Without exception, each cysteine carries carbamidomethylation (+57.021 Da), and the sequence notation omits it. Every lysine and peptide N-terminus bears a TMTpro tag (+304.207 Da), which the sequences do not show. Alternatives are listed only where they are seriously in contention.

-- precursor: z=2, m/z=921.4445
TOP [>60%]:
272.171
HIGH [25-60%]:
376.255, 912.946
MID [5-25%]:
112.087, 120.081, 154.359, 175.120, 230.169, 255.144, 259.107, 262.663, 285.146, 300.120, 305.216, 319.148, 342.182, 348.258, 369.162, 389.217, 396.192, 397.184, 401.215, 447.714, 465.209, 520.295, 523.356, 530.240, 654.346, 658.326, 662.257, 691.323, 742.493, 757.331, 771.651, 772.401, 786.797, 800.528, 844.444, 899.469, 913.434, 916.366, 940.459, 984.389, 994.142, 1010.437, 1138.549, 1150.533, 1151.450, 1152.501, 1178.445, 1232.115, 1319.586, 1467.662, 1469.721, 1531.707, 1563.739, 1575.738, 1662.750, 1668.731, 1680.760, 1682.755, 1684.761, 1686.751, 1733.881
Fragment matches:
  112.087 imm(R-NH3)
  120.081 imm(F)
  175.120 y1
  255.144 y2-NH3
  272.171 y2
  305.216 intact tag
  348.258 a1
  376.255 b1
  401.215 y3
  658.326 y5
  912.946 precursor-NH3^2+
  940.459 b5
  1319.586 y10
Proposed sequence: AFCQEMLQEEPR
Confidence: 0.99
Mods: only the fixed ones; Chemical formula: C72[13C]7H125N19[15N]2O25S2; Calculated monoisotopic mass: 1840.8772 Da; Error: -1.5 ppm; Intensity explained: 38%; Bonds covered: 7 of 11; Organism: Homo sapiens

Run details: The sample derives from Homo sapiens. The enzyme used for digestion was trypsin. These are HCD spectra acquired on Orbitrap Astral.